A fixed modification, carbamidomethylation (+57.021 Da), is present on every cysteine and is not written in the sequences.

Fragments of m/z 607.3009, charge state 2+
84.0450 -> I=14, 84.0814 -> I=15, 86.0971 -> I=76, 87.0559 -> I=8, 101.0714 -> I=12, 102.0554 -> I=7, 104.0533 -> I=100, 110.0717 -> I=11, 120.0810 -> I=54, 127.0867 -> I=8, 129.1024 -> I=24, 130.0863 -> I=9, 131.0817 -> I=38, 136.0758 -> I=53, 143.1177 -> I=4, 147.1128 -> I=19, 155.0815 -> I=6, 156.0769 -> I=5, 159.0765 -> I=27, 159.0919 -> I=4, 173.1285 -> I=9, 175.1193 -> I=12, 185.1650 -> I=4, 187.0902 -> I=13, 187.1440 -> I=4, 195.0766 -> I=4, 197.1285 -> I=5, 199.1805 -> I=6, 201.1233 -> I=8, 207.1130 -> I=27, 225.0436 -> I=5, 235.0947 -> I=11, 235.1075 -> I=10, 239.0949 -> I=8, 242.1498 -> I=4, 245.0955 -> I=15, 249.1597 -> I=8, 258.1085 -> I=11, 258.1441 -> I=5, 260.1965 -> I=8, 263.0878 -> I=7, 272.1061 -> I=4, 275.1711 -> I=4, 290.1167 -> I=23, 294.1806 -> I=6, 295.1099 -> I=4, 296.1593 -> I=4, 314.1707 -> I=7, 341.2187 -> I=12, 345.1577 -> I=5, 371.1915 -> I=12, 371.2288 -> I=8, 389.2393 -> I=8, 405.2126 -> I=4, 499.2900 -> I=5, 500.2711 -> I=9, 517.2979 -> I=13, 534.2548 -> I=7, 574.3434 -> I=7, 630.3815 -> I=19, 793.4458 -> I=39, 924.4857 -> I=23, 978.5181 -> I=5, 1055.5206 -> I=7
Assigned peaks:
  84.0450 E-H2O immonium
  84.0814 K-NH3 immonium
  86.0971 L/I immonium
  101.0714 Q immonium
  102.0554 E immonium
  104.0533 M immonium
  129.1024 y1-H2O
  130.0863 y1-NH3
  131.0817 a2
  136.0758 Y immonium
  147.1128 y1
  159.0765 b2
  235.0947 int. MM-CO
  242.1498 int. IQ
  258.1085 int. QE
  260.1965 y2
  263.0878 int. MM
  272.1061 b3-H2O
  290.1167 b3
  295.1099 int. MY
  371.1915 int. IQE
  371.2288 y3-H2O
  389.2393 y3
  405.2126 int. YIQ
  499.2900 y4-H2O
  500.2711 y4-NH3
  517.2979 y4
  534.2548 int. YIQE
  630.3815 y5
  793.4458 y6
  924.4857 y7
  1055.5206 y8
ID: SAMMYIQELK
Probability: 0.99
Formula: C53H88N12O16S2
Monoisotopic mass: 1212.5883 Da
Mass error: -0.8 ppm
Matched intensity: 68%
Precursor neutral mass: 1212.587 Da

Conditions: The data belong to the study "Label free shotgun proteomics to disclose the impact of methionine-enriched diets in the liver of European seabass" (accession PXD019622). Sample from Dicentrarchus labrax. The sample: material: liver; time: 85 days of feeding. Proteins were digested with trypsin. Data acquired on Q Exactive.